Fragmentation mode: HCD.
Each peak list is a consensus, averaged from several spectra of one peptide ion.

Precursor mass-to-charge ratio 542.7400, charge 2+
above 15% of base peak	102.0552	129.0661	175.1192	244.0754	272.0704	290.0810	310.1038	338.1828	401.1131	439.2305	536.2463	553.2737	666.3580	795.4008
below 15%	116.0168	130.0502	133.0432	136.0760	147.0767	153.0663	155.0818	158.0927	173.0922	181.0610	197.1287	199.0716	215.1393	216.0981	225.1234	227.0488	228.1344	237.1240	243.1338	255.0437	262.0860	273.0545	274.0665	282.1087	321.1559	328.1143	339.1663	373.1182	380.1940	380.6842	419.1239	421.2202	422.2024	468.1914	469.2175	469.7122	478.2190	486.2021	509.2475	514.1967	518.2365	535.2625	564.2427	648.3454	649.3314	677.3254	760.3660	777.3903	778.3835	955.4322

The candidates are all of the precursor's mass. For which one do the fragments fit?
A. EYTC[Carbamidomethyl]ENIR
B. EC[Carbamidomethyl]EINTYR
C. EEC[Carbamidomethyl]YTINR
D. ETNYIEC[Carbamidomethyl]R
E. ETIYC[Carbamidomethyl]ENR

Choose B, EC[Carbamidomethyl]EINTYR.

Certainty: firm, 99%
Peak annotations: 102.0552 a1, 133.0432 imm. C(cam), 136.0760 imm. Y, 158.0927 y1-NH3, 175.1192 y1, 215.1393 int(EI-CO), 216.0981 int(NT), 225.1234 int(EI-H2O), 228.1344 int(IN), 243.1338 int(EI), 262.0860 a2, 272.0704 b2-H2O, 290.0810 b2, 321.1559 y2-NH3, 338.1828 y2, 401.1131 b3-H2O, 419.1239 b3, 421.2202 y3-H2O, 422.2024 y3-NH3, 439.2305 y3, 469.2175 y7-H2O++, 469.7122 y7-H2O++ isotope, 478.2190 y7++, 514.1967 b4-H2O, 535.2625 y4-H2O, 536.2463 y4-NH3, 553.2737 y4, 648.3454 y5-H2O, 649.3314 y5-NH3, 666.3580 y5, 777.3903 y6-H2O, 778.3835 y6-H2O isotope, 795.4008 y6, 955.4322 y7